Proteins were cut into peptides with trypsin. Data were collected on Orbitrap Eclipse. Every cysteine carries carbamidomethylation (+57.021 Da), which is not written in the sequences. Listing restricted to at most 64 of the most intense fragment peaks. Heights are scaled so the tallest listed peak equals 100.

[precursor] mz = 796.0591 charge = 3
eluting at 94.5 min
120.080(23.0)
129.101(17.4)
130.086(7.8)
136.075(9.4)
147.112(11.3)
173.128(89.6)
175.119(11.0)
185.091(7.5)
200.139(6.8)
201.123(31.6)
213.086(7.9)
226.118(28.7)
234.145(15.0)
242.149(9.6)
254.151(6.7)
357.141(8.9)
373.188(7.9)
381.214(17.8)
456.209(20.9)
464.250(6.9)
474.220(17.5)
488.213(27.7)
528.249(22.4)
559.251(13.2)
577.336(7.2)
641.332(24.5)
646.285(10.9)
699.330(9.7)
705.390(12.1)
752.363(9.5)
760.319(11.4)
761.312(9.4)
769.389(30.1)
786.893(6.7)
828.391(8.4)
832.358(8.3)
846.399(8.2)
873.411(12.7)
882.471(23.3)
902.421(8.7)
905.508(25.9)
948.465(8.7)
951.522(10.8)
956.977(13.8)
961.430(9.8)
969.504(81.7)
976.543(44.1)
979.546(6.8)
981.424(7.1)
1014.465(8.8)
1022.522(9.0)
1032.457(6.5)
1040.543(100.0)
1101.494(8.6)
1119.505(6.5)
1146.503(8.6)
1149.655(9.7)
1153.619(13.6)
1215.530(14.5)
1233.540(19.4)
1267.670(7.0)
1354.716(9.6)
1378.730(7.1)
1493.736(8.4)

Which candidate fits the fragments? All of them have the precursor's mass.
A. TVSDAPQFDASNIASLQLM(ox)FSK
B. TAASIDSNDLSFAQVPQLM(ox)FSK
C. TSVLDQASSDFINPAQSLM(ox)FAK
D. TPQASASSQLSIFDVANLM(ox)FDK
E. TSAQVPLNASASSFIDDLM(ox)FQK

(A)
b and y ions matched: 21 for A, 6 for B, 1 for C, 1 for D and 4 for E.

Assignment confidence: secure
Ion assignments:
* 120.080 = Imm-F
* 129.101 = y1-H2O
* 130.086 = y1-NH3
* 147.112 = y1
* 173.128 = a2
* 201.123 = b2
* 226.118 = int. PQ
* 234.145 = y2
* 242.149 = int. LQ
* 373.188 = int. PQF
* 381.214 = y3
* 456.209 = b5-H2O
* 464.250 = y4-CH4SO
* 474.220 = b5
* 488.213 = int. PQFD
* 528.249 = y4
* 559.251 = int. PQFDA
* 577.336 = y5-CH4SO
* 641.332 = y5
* 646.285 = int. PQFDAS
* 699.330 = b7
* 705.390 = y6-CH4SO
* 752.363 = y6-NH3
* 769.389 = y6
* 828.391 = b8-H2O
* 846.399 = b8
* 882.471 = y7
* 905.508 = y8-CH4SO
* 948.465 = y17-NH3++
* 956.977 = y17++
* 961.430 = b9
* 969.504 = y8
* 976.543 = y9-CH4SO
* 1014.465 = b10-H2O
* 1022.522 = y9-H2O
* 1032.457 = b10
* 1040.543 = y9
* 1101.494 = b11-H2O
* 1119.505 = b11
* 1153.619 = y10
* 1215.530 = b12-H2O
* 1233.540 = b12
* 1267.670 = y11
* 1354.716 = y12